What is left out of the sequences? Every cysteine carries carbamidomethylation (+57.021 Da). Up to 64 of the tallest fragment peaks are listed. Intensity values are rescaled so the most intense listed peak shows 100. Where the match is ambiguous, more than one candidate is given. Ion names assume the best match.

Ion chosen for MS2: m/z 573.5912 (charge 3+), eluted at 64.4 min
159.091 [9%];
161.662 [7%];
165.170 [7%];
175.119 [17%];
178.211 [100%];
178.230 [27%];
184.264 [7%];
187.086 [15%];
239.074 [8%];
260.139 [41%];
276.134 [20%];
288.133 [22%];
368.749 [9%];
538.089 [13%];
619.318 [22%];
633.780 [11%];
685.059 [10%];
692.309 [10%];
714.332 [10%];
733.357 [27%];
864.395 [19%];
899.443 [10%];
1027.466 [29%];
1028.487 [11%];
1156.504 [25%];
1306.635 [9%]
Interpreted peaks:
175.119	y1
619.318	y4
733.357	y5
864.395	y6
1027.466	y7
1156.504	y8
288.133	b2
692.309	b5
633.780	y9-H2O^2
260.139	a2
276.134	internal-FQ
159.091	imm(W)
Best hit: TWFQEYMNSK[GG]DR (0.99)
Intensity explained: 51%; Organism: Homo sapiens; Neutral mass: 1717.752 Da

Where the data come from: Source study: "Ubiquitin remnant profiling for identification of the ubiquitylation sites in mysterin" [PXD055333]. The sample was taken from Homo sapiens. Conditions of this sample: strain: HEK293T; material: cells; genotype: mysterin ATPase mutant (K2426A/K2775A) overexpression; extract: K-ε-GG ubiquitin remnant peptide enrichment. Digestion of the proteins employed trypsin. Fragmentation by HCD; spectra measured on Orbitrap Fusion Lumos.